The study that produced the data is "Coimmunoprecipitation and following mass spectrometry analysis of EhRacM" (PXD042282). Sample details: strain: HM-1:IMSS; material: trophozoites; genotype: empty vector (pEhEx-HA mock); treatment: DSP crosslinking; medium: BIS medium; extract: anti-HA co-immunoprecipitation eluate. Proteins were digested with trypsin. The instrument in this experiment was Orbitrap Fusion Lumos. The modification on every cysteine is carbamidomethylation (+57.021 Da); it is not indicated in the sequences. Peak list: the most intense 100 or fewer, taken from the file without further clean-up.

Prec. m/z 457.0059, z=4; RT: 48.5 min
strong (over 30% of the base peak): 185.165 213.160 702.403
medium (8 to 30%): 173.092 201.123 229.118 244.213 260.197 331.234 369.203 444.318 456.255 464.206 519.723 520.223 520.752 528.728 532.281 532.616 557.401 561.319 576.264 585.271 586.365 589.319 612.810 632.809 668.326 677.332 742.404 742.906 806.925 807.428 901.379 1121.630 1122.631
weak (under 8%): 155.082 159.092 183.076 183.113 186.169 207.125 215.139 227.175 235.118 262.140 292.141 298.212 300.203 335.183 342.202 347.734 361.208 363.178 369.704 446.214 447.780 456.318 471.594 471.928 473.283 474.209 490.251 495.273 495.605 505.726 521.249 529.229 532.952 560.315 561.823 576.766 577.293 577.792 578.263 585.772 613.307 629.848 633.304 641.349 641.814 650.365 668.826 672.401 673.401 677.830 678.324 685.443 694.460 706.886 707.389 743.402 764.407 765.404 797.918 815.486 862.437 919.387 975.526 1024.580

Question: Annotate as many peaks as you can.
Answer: 260.197 = y2 +LK, 331.234 = y3 +A, 444.318 = y4 +L, 557.401 = y5 +L, 694.460 = y6 +H, 347.734 = y6^2, 1024.580 = y9 +NSE, 1121.630 = y10 +P, 561.319 = y10^2, 629.848 = y11^2 +H, 706.886 = y13^2 +GP, 471.594 = y13^3, 742.404 = y14^2 +A, 495.273 = y14^3, 806.925 = y15^2 +E, 213.160 = b2 +IV, 342.202 = b3 +E, 797.918 = y15-H2O^2, 185.165 = a2, 292.141 = internal GPH, 298.212 = internal LLA, 363.178 = internal AGPH, 446.214 = internal PHPN, 678.324 = internal PNSEHL, 186.169 = a2+i, 471.928 = y13^3+i, 495.605 = y14^3+i, 561.823 = y10^2+i, 707.389 = y13^2+i, 742.906 = y14^2+i, 743.402 = y14^2+2i, 807.428 = y15^2+i, 1122.631 = y10+i

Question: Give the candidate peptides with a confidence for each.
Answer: IVEAGPHPNSEHLLALK
Assignment confidence: 0.99
Probably mixed in: VIIVEVDK (2+, m/z 457.78): 262.140 = y2, 361.208 = y3, 490.251 = y4, 589.319 = y5, 702.403 = y6, 815.486 = y7